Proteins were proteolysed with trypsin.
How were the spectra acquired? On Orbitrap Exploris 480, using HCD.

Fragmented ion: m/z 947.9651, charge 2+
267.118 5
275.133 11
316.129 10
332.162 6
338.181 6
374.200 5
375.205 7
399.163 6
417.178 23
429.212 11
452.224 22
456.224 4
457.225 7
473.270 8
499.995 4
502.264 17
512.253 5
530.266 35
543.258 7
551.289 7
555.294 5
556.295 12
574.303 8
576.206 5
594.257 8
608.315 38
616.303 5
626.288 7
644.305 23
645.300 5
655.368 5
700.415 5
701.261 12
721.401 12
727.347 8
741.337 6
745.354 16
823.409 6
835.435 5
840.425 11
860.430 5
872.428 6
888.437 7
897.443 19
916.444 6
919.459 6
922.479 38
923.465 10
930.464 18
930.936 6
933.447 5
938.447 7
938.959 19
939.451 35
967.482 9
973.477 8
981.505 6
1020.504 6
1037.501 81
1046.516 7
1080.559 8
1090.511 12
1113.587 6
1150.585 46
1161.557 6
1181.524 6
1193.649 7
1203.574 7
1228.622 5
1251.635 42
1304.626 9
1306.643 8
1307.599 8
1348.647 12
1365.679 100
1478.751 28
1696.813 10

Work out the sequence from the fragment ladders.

Precursor m/z 947.9651 at 2+ works out to 1893.916 Da neutral mass.

y series from the C-terminal end, starting value H2O + H+ (19.018):
y2 338.181: +319.163 = a gap, perhaps R + Y
y3 452.224: +114.043 = N
y4 551.289: +99.065 = V
y5 608.315: +57.026 = G
y6 721.401: +113.086 = L/I
y7 835.435: +114.034 = N
y8 922.479: +87.044 = S
y9 1037.501: +115.022 = D
y10 1150.585: +113.084 = L/I
y11 1251.635: +101.050 = T
y12 1365.679: +114.044 = N
y13 1478.751: +113.072 = L/I
y ion 1696.813: +218.062 = a gap, perhaps A + M(+15.99), or M + S
Remainder from the last y ion to MH+: 198.11 = a gap, perhaps P + T

Reading from the N-terminal end, the b series starts at a proton (1.007):
b ion 417.178: +416.171 = an unassigned stretch
b ion 530.266: +113.088 = L/I
b ion 644.305: +114.039 = N
b ion 745.354: +101.049 = T
b ion 973.477: +228.123 = a gap, perhaps D + L/I, or E + V

From these steps alone: <198.11><218.062>LNTLDSNLGVN<319.163>. Each L may be isoleucine.

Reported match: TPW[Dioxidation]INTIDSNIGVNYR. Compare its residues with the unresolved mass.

TP weighs 198.100, for the gap of 198.11.
W[Dioxidation] weighs 218.069, for the gap of 218.062.
YR weighs 319.164, for the gap of 319.163.
Calculated mass 1893.922 Da; observed 1893.916 Da.

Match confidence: fairly high
Explained peaks: 316.129 (int PW[Dioxidation]), 332.162 (int W[Dioxidation]I), 338.181 (y2), 399.163 (b3-H2O), 417.178 (b3), 429.212 (int PW[Dioxidation]I), 452.224 (y3), 502.264 (a4), 512.253 (b4-H2O), 530.266 (b4), 543.258 (int PW[Dioxidation]IN), 551.289 (y4), 608.315 (y5), 626.288 (b5-H2O), 644.305 (b5), 721.401 (y6), 727.347 (b6-H2O), 745.354 (b6), 835.435 (y7), 840.425 (b7-H2O), 888.437 (y15-H2O^2), 897.443 (y15^2), 922.479 (y8), 938.959 (precursor-H2O^2), 939.451 (precursor-NH3^2), 973.477 (b8), 1037.501 (y9), 1150.585 (y10), 1251.635 (y11), 1348.647 (y12-NH3), 1365.679 (y12), 1478.751 (y13), 1696.813 (y14)